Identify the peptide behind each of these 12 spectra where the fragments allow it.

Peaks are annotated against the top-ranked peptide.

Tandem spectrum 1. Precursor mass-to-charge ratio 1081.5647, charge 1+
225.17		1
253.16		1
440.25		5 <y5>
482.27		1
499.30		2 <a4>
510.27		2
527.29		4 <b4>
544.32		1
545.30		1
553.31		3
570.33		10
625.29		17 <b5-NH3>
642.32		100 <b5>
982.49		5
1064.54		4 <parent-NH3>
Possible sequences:
1) RLQEDPPAGV [60%]

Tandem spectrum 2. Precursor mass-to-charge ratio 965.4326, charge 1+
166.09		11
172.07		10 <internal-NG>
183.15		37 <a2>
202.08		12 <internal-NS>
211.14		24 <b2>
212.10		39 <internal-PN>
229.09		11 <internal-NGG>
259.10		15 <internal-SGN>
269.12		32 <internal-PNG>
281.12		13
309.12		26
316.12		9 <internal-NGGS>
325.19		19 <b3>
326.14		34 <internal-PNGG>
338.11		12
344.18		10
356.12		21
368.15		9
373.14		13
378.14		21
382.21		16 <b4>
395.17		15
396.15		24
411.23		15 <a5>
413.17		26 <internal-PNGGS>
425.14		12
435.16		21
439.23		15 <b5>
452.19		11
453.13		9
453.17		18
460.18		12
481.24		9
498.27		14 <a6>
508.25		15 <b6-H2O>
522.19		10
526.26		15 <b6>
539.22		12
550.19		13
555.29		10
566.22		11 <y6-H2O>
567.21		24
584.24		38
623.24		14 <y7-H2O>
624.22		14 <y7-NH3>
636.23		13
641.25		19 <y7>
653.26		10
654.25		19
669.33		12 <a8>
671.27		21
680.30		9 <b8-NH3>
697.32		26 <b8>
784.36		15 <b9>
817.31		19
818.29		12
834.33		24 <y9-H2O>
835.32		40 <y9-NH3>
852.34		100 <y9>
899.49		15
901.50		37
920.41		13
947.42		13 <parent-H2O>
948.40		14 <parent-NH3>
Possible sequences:
1) LPNGGSGNSY [99%]
Matched intensity: 56%; Bond coverage: 8 of 9

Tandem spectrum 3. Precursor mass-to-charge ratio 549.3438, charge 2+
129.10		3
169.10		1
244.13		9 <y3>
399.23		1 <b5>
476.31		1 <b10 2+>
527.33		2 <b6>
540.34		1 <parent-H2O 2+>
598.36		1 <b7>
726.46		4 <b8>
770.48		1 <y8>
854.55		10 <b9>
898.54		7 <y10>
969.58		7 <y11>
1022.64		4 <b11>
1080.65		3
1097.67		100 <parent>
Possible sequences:
1) KAGAAKAKKPAG [99%]
Matched intensity: 95%; Bond coverage: 10 of 11

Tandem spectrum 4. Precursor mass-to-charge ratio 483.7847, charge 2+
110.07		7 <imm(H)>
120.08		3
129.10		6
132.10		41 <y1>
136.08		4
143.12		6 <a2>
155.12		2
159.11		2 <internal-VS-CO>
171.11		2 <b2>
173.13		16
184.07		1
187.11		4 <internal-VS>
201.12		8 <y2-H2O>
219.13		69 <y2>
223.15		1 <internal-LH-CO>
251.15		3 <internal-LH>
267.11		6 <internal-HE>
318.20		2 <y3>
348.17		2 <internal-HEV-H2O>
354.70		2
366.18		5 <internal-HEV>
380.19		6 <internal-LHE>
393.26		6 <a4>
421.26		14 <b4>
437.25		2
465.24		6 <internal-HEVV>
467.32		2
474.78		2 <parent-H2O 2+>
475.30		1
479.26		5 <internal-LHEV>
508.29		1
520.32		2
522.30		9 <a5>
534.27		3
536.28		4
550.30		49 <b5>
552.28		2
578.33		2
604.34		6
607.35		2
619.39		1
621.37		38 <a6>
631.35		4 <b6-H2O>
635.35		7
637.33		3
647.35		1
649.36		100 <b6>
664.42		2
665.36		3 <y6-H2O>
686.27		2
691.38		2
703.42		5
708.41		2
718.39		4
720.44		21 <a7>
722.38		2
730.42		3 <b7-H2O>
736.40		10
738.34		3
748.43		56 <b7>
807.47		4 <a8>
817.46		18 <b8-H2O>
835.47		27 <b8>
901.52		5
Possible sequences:
1) GLLHEVVSL [98%]
Matched intensity: 83%; Bond coverage: 6 of 8

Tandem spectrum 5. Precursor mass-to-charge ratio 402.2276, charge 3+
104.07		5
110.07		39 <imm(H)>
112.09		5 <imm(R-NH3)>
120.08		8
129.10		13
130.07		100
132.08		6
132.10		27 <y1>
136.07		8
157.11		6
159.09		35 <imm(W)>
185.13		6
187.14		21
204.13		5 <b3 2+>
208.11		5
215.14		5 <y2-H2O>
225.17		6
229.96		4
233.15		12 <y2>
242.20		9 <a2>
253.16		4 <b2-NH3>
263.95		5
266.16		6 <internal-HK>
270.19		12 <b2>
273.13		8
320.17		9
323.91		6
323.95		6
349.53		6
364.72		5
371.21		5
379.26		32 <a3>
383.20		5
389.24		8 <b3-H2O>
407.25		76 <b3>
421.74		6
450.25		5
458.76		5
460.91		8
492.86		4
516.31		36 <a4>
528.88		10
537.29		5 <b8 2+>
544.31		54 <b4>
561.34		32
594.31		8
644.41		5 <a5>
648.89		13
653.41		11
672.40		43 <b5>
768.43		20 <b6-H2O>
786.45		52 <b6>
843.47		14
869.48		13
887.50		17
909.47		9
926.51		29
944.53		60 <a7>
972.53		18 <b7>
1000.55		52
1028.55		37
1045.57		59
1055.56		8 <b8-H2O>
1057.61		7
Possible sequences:
1) RIHHKNWTL [99%]
Matched intensity: 50%; Bond coverage: 7 of 8

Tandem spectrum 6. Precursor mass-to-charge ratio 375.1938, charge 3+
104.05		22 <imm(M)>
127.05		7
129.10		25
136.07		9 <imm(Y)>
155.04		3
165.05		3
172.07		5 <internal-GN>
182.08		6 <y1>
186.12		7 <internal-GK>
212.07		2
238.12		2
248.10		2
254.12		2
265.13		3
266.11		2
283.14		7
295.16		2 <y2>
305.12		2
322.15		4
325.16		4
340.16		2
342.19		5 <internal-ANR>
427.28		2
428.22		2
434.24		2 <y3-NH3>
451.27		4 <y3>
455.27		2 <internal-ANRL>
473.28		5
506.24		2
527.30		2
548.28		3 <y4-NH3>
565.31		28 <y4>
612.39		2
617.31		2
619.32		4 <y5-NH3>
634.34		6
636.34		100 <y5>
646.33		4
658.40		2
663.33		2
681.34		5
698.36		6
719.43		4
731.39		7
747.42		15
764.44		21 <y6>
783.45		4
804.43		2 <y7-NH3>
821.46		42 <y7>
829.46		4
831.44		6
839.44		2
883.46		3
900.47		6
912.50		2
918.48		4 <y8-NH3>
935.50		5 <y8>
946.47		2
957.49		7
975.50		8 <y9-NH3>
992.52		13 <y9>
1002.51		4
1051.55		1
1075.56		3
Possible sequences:
1) MGNGKANRLY [99%]
Matched intensity: 62%; Bond coverage: 9 of 9

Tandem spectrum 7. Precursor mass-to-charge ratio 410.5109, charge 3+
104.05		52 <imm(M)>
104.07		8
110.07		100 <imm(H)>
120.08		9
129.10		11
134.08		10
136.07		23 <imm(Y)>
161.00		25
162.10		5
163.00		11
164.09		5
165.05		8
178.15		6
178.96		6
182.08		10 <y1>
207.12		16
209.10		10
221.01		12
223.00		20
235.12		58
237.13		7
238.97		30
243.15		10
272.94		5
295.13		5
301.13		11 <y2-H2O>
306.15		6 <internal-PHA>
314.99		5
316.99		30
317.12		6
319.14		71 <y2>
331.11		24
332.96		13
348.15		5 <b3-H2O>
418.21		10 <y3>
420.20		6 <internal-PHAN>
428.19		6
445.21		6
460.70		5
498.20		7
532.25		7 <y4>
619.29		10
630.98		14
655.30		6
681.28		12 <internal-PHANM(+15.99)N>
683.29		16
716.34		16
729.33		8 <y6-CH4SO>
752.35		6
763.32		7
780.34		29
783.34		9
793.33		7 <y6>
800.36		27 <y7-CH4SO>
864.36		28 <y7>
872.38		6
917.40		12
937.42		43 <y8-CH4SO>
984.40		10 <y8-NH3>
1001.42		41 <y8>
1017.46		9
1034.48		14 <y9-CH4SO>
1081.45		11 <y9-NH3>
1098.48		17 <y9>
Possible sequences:
1) MPHANM(+15.99)NVHY [99%]
Matched intensity: 50%; Bond coverage: 8 of 9

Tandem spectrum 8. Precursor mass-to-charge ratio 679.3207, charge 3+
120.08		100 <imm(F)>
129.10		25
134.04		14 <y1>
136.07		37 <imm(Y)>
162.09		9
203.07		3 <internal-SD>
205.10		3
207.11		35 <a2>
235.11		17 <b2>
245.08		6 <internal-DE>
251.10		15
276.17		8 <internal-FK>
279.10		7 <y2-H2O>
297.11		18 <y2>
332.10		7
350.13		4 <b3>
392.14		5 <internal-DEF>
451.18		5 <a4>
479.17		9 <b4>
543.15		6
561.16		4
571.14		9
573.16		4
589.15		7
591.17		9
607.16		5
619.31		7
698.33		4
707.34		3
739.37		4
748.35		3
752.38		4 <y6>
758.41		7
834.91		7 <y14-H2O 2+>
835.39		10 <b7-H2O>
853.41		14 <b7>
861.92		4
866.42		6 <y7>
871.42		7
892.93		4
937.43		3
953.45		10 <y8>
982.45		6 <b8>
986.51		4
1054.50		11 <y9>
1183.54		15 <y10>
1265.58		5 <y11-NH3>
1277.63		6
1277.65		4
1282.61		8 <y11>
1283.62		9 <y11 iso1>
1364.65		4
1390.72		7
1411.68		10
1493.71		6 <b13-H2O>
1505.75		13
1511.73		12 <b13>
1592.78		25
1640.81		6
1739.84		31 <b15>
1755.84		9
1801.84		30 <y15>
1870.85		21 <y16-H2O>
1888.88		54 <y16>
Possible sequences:
1) FSDEFKVETSNKVLDYD [99%]
Matched intensity: 69%; Bond coverage: 13 of 16

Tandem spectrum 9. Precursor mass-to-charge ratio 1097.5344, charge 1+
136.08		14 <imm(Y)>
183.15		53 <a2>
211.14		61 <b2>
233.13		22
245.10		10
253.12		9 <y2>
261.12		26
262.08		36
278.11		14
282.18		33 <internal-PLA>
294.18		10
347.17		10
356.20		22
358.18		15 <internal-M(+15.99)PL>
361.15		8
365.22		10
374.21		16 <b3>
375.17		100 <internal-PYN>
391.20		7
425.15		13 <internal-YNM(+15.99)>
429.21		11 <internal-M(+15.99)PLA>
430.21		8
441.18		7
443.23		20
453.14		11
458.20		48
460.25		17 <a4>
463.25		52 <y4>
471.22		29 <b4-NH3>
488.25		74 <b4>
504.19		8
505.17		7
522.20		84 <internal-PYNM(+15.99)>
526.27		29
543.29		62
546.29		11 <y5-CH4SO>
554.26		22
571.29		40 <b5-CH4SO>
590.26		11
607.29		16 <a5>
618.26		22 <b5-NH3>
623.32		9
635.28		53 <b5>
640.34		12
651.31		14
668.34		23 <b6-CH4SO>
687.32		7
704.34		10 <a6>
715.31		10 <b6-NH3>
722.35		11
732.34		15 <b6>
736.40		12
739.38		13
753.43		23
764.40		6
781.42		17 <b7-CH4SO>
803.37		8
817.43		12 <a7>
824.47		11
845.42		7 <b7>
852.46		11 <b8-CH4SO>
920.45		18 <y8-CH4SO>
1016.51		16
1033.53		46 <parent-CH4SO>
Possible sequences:
1) LPYNM(+15.99)PLAY [99%]
Matched intensity: 62%; Bond coverage: 6 of 8

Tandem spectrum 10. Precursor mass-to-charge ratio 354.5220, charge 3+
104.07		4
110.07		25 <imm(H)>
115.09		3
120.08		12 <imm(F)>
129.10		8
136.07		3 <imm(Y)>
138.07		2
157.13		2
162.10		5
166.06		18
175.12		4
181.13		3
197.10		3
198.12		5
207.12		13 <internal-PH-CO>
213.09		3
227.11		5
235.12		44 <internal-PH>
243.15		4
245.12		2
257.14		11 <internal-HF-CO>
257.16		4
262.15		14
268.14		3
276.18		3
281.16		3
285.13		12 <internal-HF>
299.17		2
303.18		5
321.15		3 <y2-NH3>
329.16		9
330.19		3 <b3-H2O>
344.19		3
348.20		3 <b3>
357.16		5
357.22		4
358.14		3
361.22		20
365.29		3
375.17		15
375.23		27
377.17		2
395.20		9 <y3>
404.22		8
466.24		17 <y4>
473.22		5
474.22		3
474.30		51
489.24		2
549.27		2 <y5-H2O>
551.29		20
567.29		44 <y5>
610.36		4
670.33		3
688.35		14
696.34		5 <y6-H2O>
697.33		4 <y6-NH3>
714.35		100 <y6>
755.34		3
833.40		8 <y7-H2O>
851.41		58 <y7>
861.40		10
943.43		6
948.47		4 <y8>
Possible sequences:
1) LPHFTAGRY [99%]
Matched intensity: 54%; Bond coverage: 6 of 8

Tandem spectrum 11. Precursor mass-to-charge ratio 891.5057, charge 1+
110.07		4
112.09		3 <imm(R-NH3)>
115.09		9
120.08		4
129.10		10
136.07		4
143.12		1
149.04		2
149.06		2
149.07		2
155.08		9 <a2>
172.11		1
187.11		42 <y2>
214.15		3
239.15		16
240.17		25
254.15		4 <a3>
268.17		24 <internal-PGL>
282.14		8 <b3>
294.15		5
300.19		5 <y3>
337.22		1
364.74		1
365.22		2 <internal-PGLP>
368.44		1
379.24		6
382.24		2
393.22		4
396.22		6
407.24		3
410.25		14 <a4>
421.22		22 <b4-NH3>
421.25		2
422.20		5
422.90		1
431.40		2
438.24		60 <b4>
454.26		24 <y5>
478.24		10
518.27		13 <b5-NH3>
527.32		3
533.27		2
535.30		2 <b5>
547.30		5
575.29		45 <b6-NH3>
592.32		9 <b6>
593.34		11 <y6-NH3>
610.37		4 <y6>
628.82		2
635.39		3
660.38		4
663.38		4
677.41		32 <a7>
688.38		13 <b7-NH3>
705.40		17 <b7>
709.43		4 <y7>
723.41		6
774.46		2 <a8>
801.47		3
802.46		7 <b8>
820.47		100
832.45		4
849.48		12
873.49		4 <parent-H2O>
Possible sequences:
1) (-17.03)-QAVRPGLPA [99%]
Matched intensity: 57%; Bond coverage: 7 of 8

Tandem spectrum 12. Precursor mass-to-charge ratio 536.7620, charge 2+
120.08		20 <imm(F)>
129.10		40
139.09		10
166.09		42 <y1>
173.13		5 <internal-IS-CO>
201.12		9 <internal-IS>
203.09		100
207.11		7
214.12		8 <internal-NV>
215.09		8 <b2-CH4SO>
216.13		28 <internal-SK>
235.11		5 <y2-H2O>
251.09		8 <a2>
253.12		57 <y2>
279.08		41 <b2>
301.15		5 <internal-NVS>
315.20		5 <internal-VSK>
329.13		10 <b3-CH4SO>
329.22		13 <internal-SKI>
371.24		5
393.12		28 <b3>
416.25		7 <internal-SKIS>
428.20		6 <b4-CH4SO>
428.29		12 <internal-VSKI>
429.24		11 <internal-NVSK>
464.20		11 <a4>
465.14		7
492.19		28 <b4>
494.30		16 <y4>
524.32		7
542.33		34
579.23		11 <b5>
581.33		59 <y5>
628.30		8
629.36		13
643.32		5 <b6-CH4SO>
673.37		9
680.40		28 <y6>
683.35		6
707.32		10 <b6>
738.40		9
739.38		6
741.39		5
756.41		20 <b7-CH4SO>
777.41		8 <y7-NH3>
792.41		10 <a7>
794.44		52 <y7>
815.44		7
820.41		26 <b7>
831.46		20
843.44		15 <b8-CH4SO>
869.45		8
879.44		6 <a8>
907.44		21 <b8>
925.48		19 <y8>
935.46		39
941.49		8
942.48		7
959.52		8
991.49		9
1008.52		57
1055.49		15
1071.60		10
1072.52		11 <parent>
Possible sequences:
1) M(+15.99)MNVSKISF [95%]
Matched intensity: 60%; Bond coverage: 8 of 8

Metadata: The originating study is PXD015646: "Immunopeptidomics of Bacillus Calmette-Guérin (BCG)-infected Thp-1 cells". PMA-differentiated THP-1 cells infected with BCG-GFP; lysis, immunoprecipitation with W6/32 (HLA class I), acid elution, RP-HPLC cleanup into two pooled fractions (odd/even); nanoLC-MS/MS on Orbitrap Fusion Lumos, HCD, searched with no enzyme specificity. These peptides were analyzed without prior protease digestion. Which instrument? Orbitrap Fusion Lumos.